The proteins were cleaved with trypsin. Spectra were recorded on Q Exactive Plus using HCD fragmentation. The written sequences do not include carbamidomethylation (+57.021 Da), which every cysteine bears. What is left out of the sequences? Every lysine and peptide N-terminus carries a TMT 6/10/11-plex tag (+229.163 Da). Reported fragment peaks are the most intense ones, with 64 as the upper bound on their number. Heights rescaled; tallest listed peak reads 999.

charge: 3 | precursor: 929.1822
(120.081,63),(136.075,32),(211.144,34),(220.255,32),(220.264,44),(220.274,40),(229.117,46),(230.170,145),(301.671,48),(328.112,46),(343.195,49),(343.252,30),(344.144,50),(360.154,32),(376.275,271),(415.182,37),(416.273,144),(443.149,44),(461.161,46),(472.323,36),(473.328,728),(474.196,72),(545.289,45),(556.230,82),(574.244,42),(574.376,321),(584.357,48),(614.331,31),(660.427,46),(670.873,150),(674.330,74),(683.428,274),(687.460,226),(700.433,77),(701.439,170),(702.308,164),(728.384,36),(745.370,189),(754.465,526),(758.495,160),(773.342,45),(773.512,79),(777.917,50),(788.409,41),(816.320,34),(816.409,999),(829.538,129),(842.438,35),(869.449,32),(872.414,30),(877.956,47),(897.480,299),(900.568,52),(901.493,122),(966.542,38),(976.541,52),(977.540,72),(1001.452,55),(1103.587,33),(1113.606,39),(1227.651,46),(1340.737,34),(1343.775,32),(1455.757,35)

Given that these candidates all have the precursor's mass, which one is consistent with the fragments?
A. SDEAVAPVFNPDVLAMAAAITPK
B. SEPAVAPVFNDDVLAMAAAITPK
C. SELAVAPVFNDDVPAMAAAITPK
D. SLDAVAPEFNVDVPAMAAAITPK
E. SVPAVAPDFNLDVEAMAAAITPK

Choose E, SVPAVAPDFNLDVEAMAAAITPK. Series b and y, matched ions: 7 for A, 8 for B, 7 for C, 7 for D and 16 for E.

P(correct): 0.99
Fragment matches: y1 at 376.28, y2 at 473.33, y3 at 574.38, y4 at 687.46, y5 at 758.50, y6 at 829.54, y7 at 900.57, b2 at 416.27, b4 at 584.36, b5 at 683.43, b6 at 754.47, b8 at 966.54, b9 at 1113.61, b10 at 1227.65, b11 at 1340.74, b12 at 1455.76, y15-H2O++ at 901.49, int. LD at 229.12, int. DVE at 344.14, int. PDF at 360.15, int. DVEA at 415.18, int. PDFN at 474.20, int. PDFNLD at 702.31, imm. F at 120.08, intact tag at 230.17